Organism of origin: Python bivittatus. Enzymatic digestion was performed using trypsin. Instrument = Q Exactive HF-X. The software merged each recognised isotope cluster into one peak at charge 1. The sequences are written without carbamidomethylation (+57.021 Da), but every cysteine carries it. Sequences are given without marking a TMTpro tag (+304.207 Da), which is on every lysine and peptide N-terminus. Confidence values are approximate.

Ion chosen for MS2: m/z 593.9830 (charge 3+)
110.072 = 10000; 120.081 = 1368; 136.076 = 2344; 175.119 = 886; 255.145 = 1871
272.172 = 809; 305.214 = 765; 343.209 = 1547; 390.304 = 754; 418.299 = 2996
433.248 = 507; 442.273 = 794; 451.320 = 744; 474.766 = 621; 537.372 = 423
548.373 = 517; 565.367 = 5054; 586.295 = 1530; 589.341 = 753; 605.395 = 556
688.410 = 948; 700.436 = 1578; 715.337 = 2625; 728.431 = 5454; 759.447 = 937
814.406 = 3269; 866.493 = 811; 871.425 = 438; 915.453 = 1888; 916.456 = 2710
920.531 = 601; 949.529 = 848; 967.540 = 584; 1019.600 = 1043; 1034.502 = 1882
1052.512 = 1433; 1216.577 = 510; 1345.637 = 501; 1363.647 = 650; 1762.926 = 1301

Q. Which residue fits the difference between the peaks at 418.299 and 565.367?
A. The spacing comes out at 147.068. That corresponds to phenylalanine (F), residue mass 147.068.

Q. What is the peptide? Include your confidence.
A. IFYHTVENEAPR [0.99]

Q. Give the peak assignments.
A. 110.072 (imm. H), 120.081 (imm. F), 136.076 (imm. Y), 175.119 (y1), 255.145 (y2-NH3), 272.172 (y2), 305.214 (intact tag), 343.209 (y3), 390.304 (a1), 418.299 (b1), 433.248 (b4^2+), 474.766 (b5-H2O^2+), 537.372 (a2), 565.367 (b2), 586.295 (y5), 700.436 (a3), 715.337 (y6), 728.431 (b3), 814.406 (y7), 915.453 (y8), 1034.502 (y9-H2O), 1052.512 (y9)